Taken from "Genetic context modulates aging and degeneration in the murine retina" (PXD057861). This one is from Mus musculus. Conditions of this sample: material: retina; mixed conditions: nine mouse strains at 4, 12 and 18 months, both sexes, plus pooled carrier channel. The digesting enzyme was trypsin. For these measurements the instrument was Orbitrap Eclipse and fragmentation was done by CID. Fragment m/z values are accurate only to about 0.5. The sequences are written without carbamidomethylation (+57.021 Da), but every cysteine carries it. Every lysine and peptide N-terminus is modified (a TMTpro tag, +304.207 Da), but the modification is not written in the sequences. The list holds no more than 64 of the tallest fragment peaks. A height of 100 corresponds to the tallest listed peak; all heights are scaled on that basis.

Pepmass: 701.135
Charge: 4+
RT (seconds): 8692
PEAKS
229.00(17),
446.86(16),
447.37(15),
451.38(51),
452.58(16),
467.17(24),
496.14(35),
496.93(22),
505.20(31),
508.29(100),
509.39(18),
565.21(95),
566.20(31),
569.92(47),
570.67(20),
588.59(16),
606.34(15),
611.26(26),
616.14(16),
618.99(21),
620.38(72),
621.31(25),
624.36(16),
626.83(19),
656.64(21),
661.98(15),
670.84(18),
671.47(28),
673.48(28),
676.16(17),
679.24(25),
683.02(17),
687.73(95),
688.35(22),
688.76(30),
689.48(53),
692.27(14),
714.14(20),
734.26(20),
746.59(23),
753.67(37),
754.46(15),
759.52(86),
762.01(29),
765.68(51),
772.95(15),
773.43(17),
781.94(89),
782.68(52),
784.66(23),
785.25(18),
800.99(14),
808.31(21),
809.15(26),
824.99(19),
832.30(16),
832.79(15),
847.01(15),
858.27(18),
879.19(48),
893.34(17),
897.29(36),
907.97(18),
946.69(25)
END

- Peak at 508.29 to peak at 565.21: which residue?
  The residue mass of glycine (G) is 57.02, which matches the gap of 56.92.

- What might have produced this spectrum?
  NSLFGSVETWPWQVLSTGGK - 0.99

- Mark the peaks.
  451.38 [y(1)], 508.29 [y(2)], 565.21 [y(3)], 753.67 [y(5)], 781.94 [y(11)^2], 832.79 [y(12)^2], 897.29 [y(13)^2], 946.69 [y(14)^2], 762.01 [b(11)^2], 509.39 [y(2) 13C], 566.20 [y(3) 13C]

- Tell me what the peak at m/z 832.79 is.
  For m/z 832.79, the assignment is y(12)^2: the last 12 residues (TWPWQVLSTGGK), charge 2+.

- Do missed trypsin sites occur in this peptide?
  Missed sites: 0.

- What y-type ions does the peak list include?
  y1, y2, y3, y5, y11, y12, y13 and y14.

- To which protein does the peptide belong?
  Heme-binding protein 1 (Hebp1, Q9R257), residues 7 to 26.